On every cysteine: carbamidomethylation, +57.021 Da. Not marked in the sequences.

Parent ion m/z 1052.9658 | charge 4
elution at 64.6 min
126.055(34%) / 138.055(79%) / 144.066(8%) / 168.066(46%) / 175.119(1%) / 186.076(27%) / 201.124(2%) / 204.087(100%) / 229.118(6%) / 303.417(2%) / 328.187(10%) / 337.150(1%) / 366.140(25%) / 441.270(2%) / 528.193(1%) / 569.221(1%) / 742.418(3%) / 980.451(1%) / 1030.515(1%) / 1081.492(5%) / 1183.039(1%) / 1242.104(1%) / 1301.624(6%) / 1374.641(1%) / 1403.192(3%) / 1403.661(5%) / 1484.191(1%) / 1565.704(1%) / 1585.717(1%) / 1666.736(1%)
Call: DLVIPGWN[Glycan:HexNAc5Hex4Fuc1]SSYHCQPQITQR - good, 90%
Modified residues: an N-glycan of composition HexNAc5Hex4Fuc1 on N8
Formula: C175H274N36O81S
Calculated monoisotopic mass: 4207.8149 Da
Explained intensity: 84%
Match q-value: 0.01
Protein match: Scavenger receptor cysteine-rich domain-containing protein DMBT1 (Dmbt1, Q60997)
Location: 1775-1794
Taxon: Mus musculus
Residues whose order the peaks leave open: D1-L2, P5-H12, C13-Q14, P15-Q19
Peaks accounted for:
138.055  HexNAc fragment oxonium
144.066  HexNAc fragment oxonium
168.066  HexNAc-2H2O oxonium
175.119  y1
186.076  HexNAc-H2O oxonium
201.124  a2
204.087  HexNAc oxonium
229.118  b2
328.187  b3
366.140  HexHexNAc oxonium
441.270  b4
528.193  Hex2HexNAc oxonium
742.418  y6
1030.515  y8
1301.624  Y1²⁺
1374.641  Y1+Fuc²⁺
1484.191  Y3²⁺

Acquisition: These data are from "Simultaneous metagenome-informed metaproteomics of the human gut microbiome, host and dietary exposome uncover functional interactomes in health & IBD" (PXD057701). Species in the dataset: Homo sapiens and Mus musculus. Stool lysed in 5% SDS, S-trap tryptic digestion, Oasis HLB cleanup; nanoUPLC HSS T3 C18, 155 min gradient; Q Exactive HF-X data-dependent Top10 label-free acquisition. The sample was digested using trypsin. Which fragmentation method? HCD.